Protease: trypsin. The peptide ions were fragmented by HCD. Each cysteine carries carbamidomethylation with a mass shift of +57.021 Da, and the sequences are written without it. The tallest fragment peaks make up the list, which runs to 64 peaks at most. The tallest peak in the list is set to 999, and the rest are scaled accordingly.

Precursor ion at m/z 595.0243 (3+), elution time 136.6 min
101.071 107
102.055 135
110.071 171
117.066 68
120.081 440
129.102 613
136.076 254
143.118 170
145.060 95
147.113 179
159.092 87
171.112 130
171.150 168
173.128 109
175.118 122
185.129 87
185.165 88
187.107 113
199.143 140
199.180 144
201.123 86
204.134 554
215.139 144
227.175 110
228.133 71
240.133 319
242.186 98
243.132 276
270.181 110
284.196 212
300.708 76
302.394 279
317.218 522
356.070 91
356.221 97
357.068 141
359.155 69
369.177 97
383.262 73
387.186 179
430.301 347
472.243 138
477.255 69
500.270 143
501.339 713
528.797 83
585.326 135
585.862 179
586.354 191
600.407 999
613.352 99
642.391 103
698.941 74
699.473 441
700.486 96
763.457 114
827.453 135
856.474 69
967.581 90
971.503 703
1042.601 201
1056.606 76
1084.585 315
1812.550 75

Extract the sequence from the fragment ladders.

For the precursor at m/z 595.0243 in charge state 3+, the neutral mass is 1782.051 Da.

From the C-terminus, the y series, with water plus one proton (19.018) as its origin:
y1 147.113: +128.095 = K
y2 204.134: +57.021 = G
y3 317.218: +113.084 = L/I
y4 430.301: +113.083 = L/I
y5 501.339: +71.038 = A
y6 600.407: +99.068 = V
y7 699.473: +99.066 = V
y? 1042.601: +343.128 = residues left unassigned
Last y ion to whole peptide (MH+): 740.46 = residues left unassigned

From the N-terminus, the b series, with one proton (1.007) as its origin:
b2 145.060: +144.053 = a gap (could be G + S, in either order)
b4 387.186: +242.126 = a gap (could be E + L/I, or K + N, in either order)
b5 500.270: +113.084 = L/I
b6 613.352: +113.082 = L/I
b8 856.474: +243.122 = a gap (could be D + K, or R + S, in either order)
b9 971.503: +115.029 = D
b10 1084.585: +113.082 = L/I

From b 613.352, y 1042.601 and the neutral mass: 128.11 = K
From b 856.474, y 1042.601 and the neutral mass: 115.01 = D

Result: [gap 144.053][gap 242.126]LLKDDLVVALLGK, incomplete where a mass is shown. I and L are not distinguished.

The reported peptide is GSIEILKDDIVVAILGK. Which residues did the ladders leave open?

GS accounts for the 144.053 gap (calc. 144.053).
IE accounts for the 242.126 gap (calc. 242.127).
The peptide's calculated mass is 1782.050 Da.

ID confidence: 99%
Fragment ions:
| m/z | ion |
|---|---|
| 600.41 | y6 |
| 501.34 | y5 |
| 971.50 | b9 |
| 129.10 | y1-H2O |
| 204.13 | y2 |
| 317.22 | y3 |
| 699.47 | y7 |
| 430.30 | y4 |
| 240.13 | b3-H2O |
| 1084.59 | b10 |
| 243.13 | internal IE |
| 284.20 | internal VAI |
| 1042.60 | y10 |
| 586.35 | y11(2+) isotope |
| 147.11 | y1 |
| 585.86 | y11(2+) |
| 387.19 | b4 |
| 143.12 | internal VA-CO |
| 171.15 | internal VV-CO |
| 199.18 | internal IL-CO |
| 215.14 | internal IE-CO |
| 500.27 | b5 |
| 199.14 | internal VV |
| 472.24 | internal LKDD |
| 102.06 | imm E |
| 171.11 | internal VA |
| 763.46 | y14(2+) |
| 187.11 | y2-NH3 |
| 227.18 | internal IL |
| 270.18 | internal VVA |
| 173.13 | internal SI-CO |
| 642.39 | y12(2+) |
| 613.35 | b6 |
| 242.19 | internal LK |
| 369.18 | b4-H2O |
| 356.22 | internal IEI |
| 700.49 | y7 isotope |
| 145.06 | b2 |
| 185.13 | internal AI |
| 201.12 | internal SI |
| 300.71 | y6(2+) |
| 698.94 | y13(2+) |
| 383.26 | internal IVVA |
| 359.16 | internal KDD |
| 856.47 | b8 |
| 477.26 | b9-H2O(2+) |
| 117.07 | a2 |